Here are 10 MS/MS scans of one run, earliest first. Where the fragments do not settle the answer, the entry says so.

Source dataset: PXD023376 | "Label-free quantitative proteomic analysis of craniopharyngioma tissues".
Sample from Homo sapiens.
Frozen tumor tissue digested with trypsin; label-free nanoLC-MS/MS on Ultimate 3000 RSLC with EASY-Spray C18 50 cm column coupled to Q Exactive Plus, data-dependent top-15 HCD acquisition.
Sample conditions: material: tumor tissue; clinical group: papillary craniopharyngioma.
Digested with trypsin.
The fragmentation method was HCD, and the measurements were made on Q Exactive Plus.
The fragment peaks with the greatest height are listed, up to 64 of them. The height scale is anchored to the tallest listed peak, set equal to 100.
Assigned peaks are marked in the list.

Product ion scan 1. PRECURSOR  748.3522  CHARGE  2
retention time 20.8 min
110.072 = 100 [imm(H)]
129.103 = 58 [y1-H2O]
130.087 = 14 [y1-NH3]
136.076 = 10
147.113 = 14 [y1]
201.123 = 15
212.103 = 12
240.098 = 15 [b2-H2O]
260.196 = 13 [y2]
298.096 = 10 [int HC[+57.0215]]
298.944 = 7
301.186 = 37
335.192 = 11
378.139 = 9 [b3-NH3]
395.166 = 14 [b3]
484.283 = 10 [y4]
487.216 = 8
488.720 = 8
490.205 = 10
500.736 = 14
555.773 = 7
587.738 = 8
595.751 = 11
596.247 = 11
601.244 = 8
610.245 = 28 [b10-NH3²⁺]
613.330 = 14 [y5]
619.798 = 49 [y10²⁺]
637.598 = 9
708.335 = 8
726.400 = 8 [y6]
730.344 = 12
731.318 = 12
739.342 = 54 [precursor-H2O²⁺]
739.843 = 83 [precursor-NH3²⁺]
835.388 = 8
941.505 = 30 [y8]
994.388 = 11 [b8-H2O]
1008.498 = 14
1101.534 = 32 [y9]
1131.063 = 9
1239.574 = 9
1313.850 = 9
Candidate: QEHC[+57.0215]SQLESHLK
Posterior probability: 99%

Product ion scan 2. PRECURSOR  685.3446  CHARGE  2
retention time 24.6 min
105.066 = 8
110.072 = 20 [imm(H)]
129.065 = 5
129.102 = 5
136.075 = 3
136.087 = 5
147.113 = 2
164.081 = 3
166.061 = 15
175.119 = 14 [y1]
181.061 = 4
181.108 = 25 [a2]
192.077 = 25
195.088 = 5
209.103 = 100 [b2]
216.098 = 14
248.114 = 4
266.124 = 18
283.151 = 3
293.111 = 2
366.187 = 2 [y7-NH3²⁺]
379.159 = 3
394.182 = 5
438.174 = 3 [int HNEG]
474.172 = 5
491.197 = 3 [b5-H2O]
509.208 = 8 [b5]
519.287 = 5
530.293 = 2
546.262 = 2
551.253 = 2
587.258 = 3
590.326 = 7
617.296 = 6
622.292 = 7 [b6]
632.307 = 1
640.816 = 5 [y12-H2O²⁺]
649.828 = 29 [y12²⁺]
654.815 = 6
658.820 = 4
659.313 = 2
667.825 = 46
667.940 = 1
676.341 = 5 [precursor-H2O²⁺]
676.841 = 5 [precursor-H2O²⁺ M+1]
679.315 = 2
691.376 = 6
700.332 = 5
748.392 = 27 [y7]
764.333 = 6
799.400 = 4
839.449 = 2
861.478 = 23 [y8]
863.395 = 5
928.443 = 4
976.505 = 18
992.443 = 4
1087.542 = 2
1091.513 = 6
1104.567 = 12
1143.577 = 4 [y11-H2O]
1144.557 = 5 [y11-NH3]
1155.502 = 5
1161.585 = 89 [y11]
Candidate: AHNEGLANSTSIR
Posterior probability: 60%
Also possible: AHNELGANSTSIR, 15%
The peaks leave doubt about the order of one residue pair.
Apparently also in the isolation window: SQYEVM[+15.9949]AEQNR (2+, m/z 685.80): 216.098 b2 | 379.159 b3 | 546.262 y4 | 617.296 y5 | 764.333 y6 | 992.443 y8 | 1155.502 y9

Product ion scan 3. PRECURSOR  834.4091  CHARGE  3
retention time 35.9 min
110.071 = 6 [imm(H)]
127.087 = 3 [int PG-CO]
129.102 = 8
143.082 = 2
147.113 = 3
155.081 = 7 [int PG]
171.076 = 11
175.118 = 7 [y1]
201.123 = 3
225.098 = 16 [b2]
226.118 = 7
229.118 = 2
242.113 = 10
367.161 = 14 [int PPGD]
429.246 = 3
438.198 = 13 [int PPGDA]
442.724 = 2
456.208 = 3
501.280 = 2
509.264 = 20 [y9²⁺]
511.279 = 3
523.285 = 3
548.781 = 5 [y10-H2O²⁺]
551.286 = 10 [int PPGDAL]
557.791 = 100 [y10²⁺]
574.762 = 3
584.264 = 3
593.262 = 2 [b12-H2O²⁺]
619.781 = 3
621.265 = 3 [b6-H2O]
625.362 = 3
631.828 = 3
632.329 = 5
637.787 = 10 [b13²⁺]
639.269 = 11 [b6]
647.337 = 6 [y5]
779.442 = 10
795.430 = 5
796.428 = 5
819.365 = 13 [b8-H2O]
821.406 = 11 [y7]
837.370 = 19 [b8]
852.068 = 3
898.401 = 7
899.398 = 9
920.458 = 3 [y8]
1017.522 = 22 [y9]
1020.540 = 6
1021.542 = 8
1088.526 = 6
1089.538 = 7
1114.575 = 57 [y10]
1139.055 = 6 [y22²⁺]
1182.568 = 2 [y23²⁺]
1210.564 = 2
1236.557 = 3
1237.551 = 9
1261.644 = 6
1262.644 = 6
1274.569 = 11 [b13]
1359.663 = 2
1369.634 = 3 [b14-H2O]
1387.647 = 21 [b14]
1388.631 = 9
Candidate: HSPTSEPTPPGDALPPVSSPHTHR
Posterior probability: 90%

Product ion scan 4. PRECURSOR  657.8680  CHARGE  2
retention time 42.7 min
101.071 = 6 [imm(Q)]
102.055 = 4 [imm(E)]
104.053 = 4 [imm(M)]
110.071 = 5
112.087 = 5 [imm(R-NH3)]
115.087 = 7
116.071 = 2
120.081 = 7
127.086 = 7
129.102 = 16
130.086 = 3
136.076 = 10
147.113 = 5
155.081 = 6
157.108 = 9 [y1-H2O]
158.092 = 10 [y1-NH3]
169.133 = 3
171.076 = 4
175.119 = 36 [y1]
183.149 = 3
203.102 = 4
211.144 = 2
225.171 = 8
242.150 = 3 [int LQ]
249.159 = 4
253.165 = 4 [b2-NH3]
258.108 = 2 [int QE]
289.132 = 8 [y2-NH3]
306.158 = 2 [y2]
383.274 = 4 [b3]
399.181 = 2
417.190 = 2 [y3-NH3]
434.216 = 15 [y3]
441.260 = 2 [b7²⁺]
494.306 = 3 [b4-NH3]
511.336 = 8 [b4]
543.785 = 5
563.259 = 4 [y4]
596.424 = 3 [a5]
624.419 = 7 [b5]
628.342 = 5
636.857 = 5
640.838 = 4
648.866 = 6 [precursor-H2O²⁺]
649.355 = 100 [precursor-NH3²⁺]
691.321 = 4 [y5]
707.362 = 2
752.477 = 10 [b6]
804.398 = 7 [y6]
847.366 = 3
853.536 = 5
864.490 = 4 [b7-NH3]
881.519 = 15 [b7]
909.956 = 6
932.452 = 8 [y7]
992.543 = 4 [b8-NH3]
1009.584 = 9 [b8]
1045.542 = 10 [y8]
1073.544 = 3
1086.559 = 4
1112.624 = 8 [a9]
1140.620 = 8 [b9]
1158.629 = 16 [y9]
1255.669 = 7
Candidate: RLLQLQEQMR
Posterior probability: 99%

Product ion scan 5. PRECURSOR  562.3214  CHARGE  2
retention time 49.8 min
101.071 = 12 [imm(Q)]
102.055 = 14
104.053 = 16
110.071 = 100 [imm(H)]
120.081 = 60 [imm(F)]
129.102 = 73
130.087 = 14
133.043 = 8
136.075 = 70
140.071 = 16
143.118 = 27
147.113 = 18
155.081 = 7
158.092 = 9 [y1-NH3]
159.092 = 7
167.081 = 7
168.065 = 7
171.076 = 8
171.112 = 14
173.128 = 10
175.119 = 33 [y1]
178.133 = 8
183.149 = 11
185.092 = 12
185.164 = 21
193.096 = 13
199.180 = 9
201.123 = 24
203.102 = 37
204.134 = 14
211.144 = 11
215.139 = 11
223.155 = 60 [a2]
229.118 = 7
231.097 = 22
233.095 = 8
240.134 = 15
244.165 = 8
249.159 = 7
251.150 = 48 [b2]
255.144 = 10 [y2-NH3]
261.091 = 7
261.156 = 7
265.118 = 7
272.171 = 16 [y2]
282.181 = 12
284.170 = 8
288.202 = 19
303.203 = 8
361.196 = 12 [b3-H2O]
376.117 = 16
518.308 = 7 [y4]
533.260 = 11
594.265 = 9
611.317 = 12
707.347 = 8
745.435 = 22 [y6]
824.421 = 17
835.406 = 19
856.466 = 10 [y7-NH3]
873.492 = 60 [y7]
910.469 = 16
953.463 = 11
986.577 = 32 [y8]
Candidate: HLQNLFVPR
Posterior probability: 99%

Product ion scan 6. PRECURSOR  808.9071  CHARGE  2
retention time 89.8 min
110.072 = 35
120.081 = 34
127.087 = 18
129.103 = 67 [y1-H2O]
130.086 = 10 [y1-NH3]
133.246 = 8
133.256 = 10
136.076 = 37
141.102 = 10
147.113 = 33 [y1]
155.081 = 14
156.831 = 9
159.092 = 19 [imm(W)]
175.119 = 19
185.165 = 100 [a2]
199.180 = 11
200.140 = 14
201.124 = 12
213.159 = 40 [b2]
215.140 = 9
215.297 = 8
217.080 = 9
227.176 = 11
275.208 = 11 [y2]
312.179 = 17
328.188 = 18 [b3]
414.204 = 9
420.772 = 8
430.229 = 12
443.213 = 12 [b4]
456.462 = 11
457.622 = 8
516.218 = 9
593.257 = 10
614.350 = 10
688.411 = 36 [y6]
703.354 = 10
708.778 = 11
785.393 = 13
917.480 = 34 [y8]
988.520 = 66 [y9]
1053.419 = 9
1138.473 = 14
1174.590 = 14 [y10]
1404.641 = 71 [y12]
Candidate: IVDDWANDGWGLKK
Posterior probability: 99%

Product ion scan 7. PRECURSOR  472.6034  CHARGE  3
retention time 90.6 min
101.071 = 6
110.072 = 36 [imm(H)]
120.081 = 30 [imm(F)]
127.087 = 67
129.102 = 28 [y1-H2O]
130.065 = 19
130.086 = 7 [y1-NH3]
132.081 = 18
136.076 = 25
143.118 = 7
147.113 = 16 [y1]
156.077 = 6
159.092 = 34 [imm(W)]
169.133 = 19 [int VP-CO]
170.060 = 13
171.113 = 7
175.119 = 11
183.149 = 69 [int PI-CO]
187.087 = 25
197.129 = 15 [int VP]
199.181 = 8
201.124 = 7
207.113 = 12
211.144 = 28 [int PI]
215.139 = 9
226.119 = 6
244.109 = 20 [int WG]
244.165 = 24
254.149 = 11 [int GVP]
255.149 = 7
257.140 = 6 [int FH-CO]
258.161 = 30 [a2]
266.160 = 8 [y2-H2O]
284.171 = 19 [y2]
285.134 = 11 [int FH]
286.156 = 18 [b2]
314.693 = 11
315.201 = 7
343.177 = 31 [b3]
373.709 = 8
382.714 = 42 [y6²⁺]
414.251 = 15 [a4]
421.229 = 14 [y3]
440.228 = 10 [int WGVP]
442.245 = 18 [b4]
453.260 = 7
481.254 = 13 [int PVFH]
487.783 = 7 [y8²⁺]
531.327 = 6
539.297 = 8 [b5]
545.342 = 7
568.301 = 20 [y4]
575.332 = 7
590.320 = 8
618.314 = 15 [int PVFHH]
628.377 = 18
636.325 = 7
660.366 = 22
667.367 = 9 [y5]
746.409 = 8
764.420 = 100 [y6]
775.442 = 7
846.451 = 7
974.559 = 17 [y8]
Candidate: VWGVPIPVFHHK
Posterior probability: 99%

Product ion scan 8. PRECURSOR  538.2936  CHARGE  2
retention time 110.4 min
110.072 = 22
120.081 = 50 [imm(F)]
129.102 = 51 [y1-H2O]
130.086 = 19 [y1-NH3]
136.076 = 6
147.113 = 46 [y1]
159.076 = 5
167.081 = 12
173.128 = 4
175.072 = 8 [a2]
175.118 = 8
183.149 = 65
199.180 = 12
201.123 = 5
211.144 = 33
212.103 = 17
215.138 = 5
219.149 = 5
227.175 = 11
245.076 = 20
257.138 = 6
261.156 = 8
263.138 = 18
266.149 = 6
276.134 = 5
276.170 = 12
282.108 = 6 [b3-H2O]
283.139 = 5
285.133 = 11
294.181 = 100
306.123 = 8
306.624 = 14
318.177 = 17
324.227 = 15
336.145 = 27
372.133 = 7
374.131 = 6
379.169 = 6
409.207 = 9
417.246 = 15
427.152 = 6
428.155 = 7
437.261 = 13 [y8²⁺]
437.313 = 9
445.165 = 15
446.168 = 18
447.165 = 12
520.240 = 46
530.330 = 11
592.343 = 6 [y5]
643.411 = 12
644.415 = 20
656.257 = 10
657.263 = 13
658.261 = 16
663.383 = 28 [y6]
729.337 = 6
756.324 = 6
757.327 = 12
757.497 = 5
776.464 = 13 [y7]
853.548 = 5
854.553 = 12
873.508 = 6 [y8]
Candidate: DSPIAGFLQK
Posterior probability: 99%

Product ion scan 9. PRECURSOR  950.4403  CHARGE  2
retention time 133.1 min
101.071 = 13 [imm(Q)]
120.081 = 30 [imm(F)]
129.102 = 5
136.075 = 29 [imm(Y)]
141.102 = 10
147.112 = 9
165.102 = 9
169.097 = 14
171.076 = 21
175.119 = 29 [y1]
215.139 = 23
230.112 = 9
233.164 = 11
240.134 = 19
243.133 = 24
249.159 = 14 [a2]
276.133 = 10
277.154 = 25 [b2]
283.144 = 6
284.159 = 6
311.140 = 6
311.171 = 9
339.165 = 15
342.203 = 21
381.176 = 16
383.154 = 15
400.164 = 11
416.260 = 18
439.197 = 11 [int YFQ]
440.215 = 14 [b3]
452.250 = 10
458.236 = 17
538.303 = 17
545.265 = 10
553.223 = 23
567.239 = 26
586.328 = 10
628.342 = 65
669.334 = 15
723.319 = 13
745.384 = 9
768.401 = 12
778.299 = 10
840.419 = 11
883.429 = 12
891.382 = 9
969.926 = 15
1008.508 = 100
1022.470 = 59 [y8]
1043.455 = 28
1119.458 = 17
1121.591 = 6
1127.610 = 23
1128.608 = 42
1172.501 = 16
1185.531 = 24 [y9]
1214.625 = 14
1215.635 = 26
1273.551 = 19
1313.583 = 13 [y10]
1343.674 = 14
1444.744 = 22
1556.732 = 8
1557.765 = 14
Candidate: LYYFQYPC[+57.0215]YQEGLR
Posterior probability: 90%

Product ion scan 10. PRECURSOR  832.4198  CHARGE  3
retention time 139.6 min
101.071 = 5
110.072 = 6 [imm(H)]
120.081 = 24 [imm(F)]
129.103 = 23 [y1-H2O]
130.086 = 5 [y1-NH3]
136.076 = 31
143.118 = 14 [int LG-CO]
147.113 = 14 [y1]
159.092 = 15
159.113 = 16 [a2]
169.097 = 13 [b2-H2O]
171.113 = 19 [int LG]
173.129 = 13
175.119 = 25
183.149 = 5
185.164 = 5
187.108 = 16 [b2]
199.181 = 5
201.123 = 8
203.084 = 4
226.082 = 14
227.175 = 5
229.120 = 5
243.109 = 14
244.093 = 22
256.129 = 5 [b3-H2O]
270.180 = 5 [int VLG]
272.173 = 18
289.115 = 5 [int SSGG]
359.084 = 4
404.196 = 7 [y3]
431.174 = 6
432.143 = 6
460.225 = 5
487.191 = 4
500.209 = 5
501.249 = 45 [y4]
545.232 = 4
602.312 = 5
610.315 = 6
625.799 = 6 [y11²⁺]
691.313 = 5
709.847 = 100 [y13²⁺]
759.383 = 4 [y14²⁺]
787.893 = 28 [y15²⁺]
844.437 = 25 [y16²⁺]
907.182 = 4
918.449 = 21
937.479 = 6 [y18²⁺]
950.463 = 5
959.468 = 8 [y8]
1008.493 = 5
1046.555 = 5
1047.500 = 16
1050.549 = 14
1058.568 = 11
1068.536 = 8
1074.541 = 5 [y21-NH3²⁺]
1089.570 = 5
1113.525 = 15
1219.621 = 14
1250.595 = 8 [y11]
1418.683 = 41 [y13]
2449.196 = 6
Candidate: VSSGGSFSVLGVPAGPHPDVFPPC[+57.0215]K
Posterior probability: 90%